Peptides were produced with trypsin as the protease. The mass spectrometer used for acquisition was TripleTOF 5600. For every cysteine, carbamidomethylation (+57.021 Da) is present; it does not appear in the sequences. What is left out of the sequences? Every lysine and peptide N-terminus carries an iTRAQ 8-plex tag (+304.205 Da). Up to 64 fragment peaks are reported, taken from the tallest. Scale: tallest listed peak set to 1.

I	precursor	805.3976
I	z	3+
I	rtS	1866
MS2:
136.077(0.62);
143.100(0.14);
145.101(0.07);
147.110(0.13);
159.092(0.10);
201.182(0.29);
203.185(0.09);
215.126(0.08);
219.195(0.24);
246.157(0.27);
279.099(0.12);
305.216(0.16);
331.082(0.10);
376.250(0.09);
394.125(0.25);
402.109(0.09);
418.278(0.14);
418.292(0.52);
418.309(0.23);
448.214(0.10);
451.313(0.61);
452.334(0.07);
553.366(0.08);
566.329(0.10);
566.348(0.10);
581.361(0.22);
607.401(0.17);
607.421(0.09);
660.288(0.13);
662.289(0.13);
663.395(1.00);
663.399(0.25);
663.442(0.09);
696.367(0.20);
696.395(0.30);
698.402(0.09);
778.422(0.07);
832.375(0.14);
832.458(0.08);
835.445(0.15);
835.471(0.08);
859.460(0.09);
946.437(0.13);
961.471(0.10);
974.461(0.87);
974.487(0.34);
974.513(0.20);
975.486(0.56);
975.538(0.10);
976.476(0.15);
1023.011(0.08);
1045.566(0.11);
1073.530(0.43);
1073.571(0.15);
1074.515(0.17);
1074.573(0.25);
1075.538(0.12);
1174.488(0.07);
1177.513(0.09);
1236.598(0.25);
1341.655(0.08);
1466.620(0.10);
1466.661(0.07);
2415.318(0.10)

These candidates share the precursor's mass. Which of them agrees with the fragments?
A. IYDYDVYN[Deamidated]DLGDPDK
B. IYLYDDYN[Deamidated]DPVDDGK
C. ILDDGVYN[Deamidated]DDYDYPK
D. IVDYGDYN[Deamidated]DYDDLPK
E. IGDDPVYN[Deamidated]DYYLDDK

A.

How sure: 90%
Interpreted peaks: y1 = 451.31 | y2 = 566.35 | y3 = 663.40 | y4 = 778.42 | y5 = 835.45 | y9 = 1341.66 | b1 = 418.29 | b2 = 581.36 | b3 = 696.40 | b4 = 859.46 | b5 = 974.49 | b6 = 1073.53 | b7 = 1236.60 | b9 = 1466.66 | y7-18 = 1045.57 | a2 = 553.37 | int DYD = 394.13 | imm Y = 136.08